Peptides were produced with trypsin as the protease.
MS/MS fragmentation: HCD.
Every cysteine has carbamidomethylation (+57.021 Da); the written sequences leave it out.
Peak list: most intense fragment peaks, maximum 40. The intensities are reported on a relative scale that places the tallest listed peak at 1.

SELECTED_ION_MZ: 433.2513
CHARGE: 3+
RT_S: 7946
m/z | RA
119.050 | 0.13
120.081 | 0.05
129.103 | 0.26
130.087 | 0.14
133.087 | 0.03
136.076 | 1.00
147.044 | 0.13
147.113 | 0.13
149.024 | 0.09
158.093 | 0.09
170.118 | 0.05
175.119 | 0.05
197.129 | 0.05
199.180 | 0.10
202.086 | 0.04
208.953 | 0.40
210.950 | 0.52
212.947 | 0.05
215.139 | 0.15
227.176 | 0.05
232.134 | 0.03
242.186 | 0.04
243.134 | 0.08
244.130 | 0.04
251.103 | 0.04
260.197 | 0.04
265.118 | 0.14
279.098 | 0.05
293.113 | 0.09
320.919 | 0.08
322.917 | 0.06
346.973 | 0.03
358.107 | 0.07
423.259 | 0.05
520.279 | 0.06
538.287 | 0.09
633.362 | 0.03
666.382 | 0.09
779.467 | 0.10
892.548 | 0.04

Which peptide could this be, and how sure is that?
YELLLKDYLK
Confidence in the match: 99%

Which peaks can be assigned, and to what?
129.103 = y1-H2O, 130.087 = y1-NH3, 136.076 = immonium Y, 147.113 = y1, 199.180 = int LL-CO, 215.139 = int EL-CO, 227.176 = int LL, 242.186 = y2-H2O, 243.134 = int EL, 244.130 = int KD, 251.103 = int DY-CO, 260.197 = y2, 265.118 = a2, 279.098 = int DY, 293.113 = b2, 423.259 = y3, 520.279 = y4-H2O, 538.287 = y4, 666.382 = y5, 779.467 = y6, 892.548 = y7